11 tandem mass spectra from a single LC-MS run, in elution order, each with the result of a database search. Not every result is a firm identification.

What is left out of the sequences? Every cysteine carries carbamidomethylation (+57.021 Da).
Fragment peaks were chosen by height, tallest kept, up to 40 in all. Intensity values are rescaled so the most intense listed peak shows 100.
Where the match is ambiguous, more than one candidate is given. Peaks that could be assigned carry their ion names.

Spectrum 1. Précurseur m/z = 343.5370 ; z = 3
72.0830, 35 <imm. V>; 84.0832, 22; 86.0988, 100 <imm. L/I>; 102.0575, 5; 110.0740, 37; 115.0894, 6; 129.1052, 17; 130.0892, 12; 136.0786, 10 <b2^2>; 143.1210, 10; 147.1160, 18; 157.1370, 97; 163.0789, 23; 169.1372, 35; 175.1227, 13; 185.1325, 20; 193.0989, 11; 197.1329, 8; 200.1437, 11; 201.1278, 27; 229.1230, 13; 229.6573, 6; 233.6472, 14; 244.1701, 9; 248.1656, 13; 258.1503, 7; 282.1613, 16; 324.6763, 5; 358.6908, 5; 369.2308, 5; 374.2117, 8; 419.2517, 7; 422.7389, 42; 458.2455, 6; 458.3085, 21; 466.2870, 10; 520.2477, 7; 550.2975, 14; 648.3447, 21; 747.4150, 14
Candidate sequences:
1) NRAVQTALR [40%]
2) VTKHKGTEK as its M+1 isotope [5%]
The evidence is split between these peptides.

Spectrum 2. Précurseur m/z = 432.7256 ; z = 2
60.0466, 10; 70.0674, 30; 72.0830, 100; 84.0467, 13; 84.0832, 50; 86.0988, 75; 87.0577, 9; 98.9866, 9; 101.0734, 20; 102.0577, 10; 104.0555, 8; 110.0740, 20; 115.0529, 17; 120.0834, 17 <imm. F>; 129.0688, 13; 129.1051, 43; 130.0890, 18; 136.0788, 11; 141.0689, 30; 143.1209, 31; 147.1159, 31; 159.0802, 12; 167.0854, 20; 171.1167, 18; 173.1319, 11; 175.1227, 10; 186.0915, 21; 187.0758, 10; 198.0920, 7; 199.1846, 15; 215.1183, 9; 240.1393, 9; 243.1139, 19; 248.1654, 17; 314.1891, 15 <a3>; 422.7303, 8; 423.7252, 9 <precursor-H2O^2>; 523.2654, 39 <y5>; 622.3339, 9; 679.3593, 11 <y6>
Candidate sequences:
1) QGRGSGFR [90%]
Explained intensity: 11%

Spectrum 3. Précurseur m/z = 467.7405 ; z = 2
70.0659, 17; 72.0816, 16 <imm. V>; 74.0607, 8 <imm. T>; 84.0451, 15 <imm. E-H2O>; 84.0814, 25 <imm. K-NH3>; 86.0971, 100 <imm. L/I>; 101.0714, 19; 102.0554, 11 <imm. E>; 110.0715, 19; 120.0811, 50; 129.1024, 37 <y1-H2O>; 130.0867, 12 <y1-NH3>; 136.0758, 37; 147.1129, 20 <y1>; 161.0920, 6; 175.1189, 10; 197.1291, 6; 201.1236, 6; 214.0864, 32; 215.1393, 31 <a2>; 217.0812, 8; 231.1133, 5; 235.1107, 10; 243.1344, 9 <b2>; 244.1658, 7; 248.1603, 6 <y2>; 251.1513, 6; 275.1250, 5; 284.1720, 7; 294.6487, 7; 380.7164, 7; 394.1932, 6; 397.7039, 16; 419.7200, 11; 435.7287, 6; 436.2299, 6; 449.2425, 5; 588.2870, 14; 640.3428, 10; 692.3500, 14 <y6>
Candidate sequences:
1) LEESEVTK [90%]
Explained intensity: 47%

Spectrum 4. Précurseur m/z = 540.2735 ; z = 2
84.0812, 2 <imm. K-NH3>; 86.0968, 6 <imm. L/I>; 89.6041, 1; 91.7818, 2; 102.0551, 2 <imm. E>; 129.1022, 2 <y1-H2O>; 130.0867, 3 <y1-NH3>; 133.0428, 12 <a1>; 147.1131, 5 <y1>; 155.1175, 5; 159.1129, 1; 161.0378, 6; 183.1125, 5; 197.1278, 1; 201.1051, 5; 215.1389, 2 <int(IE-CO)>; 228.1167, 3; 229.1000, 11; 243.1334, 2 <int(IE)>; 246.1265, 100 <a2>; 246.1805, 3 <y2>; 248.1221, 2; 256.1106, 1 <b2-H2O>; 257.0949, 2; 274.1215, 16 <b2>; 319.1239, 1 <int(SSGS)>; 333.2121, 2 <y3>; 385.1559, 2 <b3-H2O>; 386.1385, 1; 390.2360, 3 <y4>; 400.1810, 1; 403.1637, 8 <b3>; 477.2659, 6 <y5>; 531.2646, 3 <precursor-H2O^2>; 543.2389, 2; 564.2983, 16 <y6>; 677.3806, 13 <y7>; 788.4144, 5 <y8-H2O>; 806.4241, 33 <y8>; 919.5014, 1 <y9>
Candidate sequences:
1) CIELSSGSVK [99%]
Explained intensity: 83%

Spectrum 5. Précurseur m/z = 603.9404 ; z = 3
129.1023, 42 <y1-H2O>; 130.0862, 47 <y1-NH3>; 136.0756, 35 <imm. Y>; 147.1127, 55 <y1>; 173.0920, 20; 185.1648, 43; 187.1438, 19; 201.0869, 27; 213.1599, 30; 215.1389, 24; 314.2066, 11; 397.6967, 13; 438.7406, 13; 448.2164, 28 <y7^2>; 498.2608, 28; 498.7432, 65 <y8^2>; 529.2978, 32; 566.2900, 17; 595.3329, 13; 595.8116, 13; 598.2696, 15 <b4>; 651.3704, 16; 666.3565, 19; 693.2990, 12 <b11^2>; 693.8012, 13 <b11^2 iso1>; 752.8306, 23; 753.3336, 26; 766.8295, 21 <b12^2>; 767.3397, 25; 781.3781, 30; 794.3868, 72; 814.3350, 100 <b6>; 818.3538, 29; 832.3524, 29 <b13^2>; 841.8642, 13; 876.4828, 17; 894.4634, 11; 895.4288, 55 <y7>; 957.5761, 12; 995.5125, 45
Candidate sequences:
1) YYRDTDTPGRCFMK [90%]
Explained intensity: 45%

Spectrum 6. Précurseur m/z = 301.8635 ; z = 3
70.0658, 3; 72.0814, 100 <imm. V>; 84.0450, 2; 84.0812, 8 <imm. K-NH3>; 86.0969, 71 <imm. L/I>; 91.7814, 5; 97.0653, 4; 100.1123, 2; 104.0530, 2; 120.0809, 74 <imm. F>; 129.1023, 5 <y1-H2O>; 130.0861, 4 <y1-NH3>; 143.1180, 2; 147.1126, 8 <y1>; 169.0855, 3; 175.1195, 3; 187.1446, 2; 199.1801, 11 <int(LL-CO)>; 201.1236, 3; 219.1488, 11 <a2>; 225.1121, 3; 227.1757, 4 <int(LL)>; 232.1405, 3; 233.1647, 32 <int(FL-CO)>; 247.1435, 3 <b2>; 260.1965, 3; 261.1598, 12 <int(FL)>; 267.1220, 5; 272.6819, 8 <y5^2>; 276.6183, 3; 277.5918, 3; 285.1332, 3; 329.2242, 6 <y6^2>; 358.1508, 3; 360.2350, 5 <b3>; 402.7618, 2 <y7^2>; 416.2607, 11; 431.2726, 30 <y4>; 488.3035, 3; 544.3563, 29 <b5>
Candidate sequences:
1) VFLLAGRK [99%]
Explained intensity: 86%

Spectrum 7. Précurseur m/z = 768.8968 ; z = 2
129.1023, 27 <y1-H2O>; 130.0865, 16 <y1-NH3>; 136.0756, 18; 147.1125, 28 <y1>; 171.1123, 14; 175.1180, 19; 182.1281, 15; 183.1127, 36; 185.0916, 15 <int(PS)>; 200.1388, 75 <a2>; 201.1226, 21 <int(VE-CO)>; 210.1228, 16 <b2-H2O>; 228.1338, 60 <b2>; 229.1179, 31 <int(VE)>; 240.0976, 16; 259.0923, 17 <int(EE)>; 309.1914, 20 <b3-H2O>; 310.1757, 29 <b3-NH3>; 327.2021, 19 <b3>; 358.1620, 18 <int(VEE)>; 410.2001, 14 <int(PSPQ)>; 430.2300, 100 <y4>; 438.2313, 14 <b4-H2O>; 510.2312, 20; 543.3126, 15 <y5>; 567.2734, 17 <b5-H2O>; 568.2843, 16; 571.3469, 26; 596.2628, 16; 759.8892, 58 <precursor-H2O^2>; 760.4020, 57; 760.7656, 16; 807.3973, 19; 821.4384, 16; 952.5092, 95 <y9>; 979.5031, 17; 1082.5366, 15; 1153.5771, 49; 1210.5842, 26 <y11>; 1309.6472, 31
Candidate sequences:
1) QVVEEPSPQLPADK [90%]
Explained intensity: 64%

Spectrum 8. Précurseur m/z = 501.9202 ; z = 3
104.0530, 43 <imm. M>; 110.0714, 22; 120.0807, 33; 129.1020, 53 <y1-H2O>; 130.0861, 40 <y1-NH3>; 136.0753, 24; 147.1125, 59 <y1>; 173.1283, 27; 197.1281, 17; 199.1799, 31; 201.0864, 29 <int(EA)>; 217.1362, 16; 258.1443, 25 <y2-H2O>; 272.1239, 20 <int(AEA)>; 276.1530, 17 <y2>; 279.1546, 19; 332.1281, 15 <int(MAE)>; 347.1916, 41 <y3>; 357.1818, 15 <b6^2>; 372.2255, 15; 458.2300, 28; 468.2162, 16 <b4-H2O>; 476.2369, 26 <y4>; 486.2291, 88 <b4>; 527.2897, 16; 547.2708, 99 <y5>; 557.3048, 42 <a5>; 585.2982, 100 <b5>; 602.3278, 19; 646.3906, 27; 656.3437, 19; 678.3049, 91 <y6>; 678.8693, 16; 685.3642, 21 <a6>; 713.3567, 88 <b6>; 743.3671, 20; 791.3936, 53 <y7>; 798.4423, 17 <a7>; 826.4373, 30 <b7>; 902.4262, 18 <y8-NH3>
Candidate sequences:
1) EREAVQLMAEAEK [99%]
Explained intensity: 75%

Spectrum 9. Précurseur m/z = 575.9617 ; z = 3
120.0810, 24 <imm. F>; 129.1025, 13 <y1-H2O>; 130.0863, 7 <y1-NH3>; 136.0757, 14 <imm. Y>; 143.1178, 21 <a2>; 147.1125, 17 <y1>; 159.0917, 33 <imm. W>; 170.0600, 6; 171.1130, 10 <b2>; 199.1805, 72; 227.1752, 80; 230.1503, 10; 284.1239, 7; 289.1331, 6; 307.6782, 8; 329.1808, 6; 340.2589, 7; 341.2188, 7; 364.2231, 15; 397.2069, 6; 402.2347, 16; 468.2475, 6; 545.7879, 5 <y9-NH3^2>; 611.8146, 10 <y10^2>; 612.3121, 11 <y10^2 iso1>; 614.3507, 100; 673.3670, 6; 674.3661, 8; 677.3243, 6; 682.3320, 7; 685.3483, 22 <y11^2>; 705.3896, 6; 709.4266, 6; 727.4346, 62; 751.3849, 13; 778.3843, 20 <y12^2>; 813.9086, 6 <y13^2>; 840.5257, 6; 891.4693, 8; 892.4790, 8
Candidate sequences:
1) VAWFDQQNGRTYLK [90%]
Explained intensity: 30%

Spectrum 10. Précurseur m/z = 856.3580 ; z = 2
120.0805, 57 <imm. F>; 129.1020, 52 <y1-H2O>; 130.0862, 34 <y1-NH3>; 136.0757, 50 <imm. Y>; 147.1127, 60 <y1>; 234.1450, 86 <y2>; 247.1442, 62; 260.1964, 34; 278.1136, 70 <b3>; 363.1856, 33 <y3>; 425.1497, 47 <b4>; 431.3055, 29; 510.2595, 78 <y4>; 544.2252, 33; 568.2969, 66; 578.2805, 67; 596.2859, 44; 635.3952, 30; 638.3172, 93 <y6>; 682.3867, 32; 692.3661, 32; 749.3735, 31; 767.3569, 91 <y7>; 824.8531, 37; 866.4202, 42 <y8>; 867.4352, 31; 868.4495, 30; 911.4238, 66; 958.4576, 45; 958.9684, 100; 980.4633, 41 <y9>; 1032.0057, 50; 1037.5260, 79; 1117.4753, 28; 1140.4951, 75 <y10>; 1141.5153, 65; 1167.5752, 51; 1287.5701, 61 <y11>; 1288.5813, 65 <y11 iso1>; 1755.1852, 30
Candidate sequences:
1) YGGM(ox)FCNVEGAFESK [99%]
Explained intensity: 49%

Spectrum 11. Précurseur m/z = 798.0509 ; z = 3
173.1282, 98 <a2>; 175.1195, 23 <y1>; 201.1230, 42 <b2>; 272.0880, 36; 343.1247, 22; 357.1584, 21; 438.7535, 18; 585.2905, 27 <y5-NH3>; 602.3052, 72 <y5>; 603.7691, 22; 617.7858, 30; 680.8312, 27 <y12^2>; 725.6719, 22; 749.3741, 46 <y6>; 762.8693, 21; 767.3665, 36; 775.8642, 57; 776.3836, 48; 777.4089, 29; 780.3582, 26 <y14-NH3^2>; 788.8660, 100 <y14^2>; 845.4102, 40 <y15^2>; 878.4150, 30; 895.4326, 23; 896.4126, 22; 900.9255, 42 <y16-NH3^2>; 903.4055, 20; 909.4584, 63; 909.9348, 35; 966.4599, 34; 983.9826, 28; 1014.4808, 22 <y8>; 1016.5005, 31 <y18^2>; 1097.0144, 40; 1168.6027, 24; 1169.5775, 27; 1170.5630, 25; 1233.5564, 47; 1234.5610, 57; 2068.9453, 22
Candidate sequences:
1) SICTLQITDTTGSHQFPAMQR [90%]
Explained intensity: 41%

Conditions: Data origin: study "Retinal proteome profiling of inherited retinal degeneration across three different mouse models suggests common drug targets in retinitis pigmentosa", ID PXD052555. Organism of origin: Mus musculus. Conditions of this sample: material: retina; genotype: wild type; health: healthy; time: postnatal day 38; setting: dark rearing to postnatal day 28, then cyclic light rearing for 9 days; sex: female. The peptides result from digestion with trypsin. Recorded with HCD fragmentation (instrument: Q Exactive).